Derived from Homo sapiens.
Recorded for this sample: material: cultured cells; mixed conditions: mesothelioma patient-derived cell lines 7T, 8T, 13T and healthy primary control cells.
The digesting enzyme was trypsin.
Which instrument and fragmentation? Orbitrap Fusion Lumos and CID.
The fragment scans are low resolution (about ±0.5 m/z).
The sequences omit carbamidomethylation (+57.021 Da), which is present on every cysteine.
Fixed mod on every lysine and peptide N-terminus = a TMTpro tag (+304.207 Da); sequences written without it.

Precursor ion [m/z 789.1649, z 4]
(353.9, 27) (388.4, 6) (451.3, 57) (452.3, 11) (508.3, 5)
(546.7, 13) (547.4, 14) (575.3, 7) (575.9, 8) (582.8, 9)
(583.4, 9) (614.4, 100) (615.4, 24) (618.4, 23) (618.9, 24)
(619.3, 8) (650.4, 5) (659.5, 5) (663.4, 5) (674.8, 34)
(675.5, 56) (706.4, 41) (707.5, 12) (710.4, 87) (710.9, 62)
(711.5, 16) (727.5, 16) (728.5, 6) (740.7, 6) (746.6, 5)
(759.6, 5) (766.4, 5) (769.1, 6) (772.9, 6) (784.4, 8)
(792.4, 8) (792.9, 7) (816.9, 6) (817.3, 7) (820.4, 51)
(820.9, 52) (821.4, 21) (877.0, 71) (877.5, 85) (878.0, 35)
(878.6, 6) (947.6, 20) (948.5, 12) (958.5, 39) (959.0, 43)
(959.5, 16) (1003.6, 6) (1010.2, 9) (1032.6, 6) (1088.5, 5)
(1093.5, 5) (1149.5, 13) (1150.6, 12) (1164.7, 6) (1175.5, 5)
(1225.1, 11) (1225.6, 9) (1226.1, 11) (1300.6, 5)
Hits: {"GQGNWNMGPPGGLQEFNFIVPTGK": "probable"}
Modified residues: only the fixed ones | Elemental formula: C131[13C]14H219N33[15N]4O39S | Calculated monoisotopic mass: 3152.6363 Da | Error: -1.8 ppm | Explained intensity: 22% | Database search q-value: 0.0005
Peak identities:
mz,ion
353.9,y4++
451.3,y1
452.3,y1 isotope
508.3,y2
546.7,b7++
547.4,b3
706.4,y4
707.5,y4 isotope
792.4,y11++
877.5,y13++
1149.5,b8